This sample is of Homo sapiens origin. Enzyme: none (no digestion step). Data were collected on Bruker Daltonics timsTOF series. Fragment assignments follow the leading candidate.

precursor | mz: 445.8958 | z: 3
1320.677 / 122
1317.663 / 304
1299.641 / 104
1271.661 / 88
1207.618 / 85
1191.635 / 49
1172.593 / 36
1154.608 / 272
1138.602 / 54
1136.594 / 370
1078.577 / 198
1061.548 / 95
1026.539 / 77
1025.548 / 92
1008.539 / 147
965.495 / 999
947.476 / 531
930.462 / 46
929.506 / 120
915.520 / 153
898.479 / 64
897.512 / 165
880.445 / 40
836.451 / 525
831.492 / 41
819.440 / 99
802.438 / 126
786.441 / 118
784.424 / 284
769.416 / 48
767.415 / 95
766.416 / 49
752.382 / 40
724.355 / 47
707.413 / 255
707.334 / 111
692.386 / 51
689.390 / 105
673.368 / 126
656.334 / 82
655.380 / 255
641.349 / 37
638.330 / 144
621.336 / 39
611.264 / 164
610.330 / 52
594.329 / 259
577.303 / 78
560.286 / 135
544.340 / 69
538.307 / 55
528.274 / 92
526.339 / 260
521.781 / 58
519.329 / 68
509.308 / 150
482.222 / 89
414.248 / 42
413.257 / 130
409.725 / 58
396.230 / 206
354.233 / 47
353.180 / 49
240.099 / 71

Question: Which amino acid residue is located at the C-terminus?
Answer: Tyrosine, symbol Y.

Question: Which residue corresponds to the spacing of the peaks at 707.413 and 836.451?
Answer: The gap comes to 129.038. The residue that fits is glutamate (E), residue mass 129.043.

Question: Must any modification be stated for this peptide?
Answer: No modification to report.

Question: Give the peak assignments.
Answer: 594.329 is y4, 707.413 is y5 +I, 836.451 is y6 +E, 965.495 is y7 +E, 1078.577 is y8 +I, 1207.618 is y9 +E, 1154.608 is b9, 577.303 is y4-NH3, 409.725 is y6-H2O(2+), 947.476 is y7-H2O, 1061.548 is y8-NH3, 353.180 is b3-H2O, 482.222 is b4-H2O, 611.264 is b5-H2O, 880.445 is b7-H2O, 1136.594 is b9-H2O, 413.257 is RQK internal, 526.339 is IRQK internal, 528.274 is EEIR internal

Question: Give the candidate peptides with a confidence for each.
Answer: QEIEEIRQKY, 99%

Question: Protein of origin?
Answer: Serine/threonine-protein kinase 4 (STK4, Q13043), residues 457 to 466.

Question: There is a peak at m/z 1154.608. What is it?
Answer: It is b9 at m/z 1154.608: the first 9 residues (QEIEEIRQK), charge 1+.

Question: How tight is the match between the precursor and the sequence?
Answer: Compared with the calculated m/z (445.9016), the error amounts to -13.1 ppm.